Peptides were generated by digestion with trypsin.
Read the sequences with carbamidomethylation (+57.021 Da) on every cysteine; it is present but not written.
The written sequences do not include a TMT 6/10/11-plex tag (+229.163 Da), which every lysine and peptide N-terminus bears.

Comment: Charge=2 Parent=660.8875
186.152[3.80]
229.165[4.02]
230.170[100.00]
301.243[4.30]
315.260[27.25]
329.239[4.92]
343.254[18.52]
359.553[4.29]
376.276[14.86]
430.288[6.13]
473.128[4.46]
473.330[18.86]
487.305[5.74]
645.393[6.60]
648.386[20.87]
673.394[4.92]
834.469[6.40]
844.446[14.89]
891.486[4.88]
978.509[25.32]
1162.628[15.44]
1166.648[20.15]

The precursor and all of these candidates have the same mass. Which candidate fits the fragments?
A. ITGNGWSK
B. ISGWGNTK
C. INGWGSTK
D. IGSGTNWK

It is B, ISGWGNTK.

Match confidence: 0.99
Interpreted peaks:
whole tag 230.170
a1+ 315.260
b1+ 343.254
y1+ 376.276
b2+ 430.288
b3+ 487.305
a4+ 645.393
y4+ 648.386
b4+ 673.394
y5+ 834.469
b6+ 844.446
y6+ 891.486
y7+ 978.509